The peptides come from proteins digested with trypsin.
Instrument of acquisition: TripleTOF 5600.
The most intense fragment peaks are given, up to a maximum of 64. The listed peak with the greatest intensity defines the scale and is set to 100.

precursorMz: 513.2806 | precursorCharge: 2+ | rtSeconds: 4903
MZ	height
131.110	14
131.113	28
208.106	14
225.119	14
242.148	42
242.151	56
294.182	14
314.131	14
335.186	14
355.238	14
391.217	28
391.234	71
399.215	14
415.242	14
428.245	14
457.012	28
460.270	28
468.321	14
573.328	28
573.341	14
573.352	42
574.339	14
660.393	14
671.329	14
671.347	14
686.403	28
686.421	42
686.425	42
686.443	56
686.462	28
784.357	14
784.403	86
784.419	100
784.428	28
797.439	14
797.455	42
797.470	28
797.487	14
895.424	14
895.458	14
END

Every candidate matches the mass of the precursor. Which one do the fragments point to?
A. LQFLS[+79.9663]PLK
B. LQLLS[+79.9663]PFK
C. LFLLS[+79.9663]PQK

LQLLS[+79.9663]PFK, candidate B.

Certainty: 99%
Fragment matches:
242.15: b2
294.18: y2
355.24: b3
391.23: y3
468.32: b4
573.34: y5-H3PO4
671.33: y5
686.43: y6-H3PO4
784.40: y6
895.42: y7-NH3